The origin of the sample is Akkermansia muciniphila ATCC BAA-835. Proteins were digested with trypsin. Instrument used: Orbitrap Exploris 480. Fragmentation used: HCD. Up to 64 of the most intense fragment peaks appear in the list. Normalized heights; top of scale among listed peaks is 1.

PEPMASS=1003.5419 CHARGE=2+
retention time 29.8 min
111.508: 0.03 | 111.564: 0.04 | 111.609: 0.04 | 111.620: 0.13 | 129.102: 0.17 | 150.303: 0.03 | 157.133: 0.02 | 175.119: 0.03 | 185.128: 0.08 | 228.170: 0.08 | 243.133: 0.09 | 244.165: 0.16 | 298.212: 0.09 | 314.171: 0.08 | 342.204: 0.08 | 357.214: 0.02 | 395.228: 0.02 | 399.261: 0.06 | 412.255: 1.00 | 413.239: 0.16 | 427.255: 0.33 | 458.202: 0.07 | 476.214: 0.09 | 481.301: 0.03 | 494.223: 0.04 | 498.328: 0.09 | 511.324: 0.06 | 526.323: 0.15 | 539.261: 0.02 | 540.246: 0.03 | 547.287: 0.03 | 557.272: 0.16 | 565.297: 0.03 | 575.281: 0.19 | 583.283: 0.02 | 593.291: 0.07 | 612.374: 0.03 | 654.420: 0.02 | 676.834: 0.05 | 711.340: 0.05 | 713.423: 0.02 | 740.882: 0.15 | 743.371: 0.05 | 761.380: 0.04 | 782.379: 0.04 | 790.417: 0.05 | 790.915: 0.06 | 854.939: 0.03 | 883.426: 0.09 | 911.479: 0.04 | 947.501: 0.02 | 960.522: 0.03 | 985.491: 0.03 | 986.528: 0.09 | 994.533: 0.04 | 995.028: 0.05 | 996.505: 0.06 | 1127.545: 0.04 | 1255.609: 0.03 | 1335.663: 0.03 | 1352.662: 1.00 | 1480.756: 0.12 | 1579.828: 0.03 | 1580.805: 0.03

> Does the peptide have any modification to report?
No, none.

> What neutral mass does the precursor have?
Neutral mass: 2005.069 Da; formula: (m/z − 1.00728) × 2.

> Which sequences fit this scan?
1. LALEVKPQMITAGASAYSR, 99%

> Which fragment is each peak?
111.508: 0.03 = ? | 111.564: 0.04 = ? | 111.609: 0.04 = ? | 111.620: 0.13 = ? | 129.102: 0.17 = ? | 150.303: 0.03 = ? | 157.133: 0.02 = a2 | 175.119: 0.03 = y1 | 185.128: 0.08 = b2 | 228.170: 0.08 = VK internal | 243.133: 0.09 = LE internal | 244.165: 0.16 = ? | 298.212: 0.09 = b3 | 314.171: 0.08 = ALE internal | 342.204: 0.08 = LEV internal | 357.214: 0.02 = EVK internal | 395.228: 0.02 = ? | 399.261: 0.06 = a4 | 412.255: 1.00 = ? | 413.239: 0.16 = ALEV internal | 427.255: 0.33 = b4 | 458.202: 0.07 = ? | 476.214: 0.09 = ? | 481.301: 0.03 = ? | 494.223: 0.04 = ? | 498.328: 0.09 = a5 | 511.324: 0.06 = ? | 526.323: 0.15 = b5 | 539.261: 0.02 = ? | 540.246: 0.03 = ? | 547.287: 0.03 = ? | 557.272: 0.16 = ? | 565.297: 0.03 = ? | 575.281: 0.19 = ? | 583.283: 0.02 = y5 | 593.291: 0.07 = ? | 612.374: 0.03 = ? | 654.420: 0.02 = b6 | 676.834: 0.05 = y13(2+) | 711.340: 0.05 = y7 | 713.423: 0.02 = ? | 740.882: 0.15 = y14(2+) | 743.371: 0.05 = ? | 761.380: 0.04 = ? | 782.379: 0.04 = y8 | 790.417: 0.05 = y15(2+) | 790.915: 0.06 = y15(2+) 13C | 854.939: 0.03 = y16(2+) | 883.426: 0.09 = y9 | 911.479: 0.04 = y17(2+) | 947.501: 0.02 = ? | 960.522: 0.03 = ? | 985.491: 0.03 = ? | 986.528: 0.09 = ? | 994.533: 0.04 = precursor-18(2+) | 995.028: 0.05 = precursor-17(2+) | 996.505: 0.06 = y10 | 1127.545: 0.04 = y11 | 1255.609: 0.03 = y12 | 1335.663: 0.03 = ? | 1352.662: 1.00 = y13 | 1480.756: 0.12 = y14 | 1579.828: 0.03 = y15 | 1580.805: 0.03 = ?